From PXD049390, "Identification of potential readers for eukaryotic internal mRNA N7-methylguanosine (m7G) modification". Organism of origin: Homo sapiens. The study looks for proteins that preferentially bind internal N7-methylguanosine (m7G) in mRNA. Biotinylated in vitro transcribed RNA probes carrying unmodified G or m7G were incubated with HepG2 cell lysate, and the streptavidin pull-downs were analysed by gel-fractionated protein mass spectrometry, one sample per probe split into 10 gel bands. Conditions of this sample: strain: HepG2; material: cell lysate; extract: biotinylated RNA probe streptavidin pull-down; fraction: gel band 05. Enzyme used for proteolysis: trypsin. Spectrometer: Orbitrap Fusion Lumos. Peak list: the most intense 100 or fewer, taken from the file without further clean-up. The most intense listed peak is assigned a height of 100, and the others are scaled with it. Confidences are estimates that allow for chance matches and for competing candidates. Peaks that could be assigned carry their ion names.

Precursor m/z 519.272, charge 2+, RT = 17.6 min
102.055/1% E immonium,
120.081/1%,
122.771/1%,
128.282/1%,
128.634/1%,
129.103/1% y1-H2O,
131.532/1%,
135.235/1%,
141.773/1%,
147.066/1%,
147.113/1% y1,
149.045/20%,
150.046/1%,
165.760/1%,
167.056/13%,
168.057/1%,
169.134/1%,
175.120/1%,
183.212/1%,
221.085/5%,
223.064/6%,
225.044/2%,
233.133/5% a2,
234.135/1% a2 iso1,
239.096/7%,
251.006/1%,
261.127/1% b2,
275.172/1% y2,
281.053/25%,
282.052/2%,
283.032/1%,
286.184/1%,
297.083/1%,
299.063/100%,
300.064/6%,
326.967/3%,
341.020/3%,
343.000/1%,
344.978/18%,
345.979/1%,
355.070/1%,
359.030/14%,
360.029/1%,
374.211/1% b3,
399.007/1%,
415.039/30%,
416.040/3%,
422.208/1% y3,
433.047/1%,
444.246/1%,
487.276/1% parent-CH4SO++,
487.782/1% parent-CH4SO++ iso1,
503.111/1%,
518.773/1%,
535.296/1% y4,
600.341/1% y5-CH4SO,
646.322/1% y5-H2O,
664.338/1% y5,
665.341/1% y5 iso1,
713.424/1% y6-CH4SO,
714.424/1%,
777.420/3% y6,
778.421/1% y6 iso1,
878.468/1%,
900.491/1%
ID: M[Oxidation]ILEIM[Oxidation]QK
Match confidence: strong, 90%
Modifications: oxidation on M1 and oxidation on M6
Calculated mass: 1036.5297 Da
Explained intensity: 7%
Bonds covered: 6 of 7
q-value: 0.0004
Protein match: Insulin-like growth factor 2 mRNA-binding protein 2 (IGF2BP2, Q9Y6M1)
Precursor neutral mass: 1036.529 Da